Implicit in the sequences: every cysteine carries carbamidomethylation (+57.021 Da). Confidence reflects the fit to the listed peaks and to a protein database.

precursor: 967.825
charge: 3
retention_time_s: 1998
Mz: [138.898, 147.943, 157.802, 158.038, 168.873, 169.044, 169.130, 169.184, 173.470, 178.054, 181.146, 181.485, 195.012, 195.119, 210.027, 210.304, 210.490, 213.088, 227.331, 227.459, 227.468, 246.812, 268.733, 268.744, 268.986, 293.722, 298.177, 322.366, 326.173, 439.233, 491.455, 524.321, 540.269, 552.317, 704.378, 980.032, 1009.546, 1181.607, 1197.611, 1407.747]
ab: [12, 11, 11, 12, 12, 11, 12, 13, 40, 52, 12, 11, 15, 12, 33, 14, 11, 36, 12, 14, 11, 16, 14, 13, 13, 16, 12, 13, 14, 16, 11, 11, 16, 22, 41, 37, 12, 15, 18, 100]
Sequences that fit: {"VDPDIGNTMPLNNIPLGMDLHNIELR": "tentative"}
Observed mass: 2900.453 Da
Assigned peaks: 326.173 is int. PDI, 439.233 is int. PLNN, 540.269 is b5, 552.317 is int. PLNNI, 704.378 is y12^2, 980.032 is y17^2, 1009.546 is y8, 1181.607 is y21^2, 1197.611 is y10, 1407.747 is y12

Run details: Derived from Candidatus Kuenenia stuttgartensis. Sample details: run type: fraction series; strain: CSTR1; material: cell extract; extract: size exclusion fraction F4 (0.5 mL); fraction: F4. Protein cleavage by trypsin. Spectra from Orbitrap Fusion, fragmentation method HCD.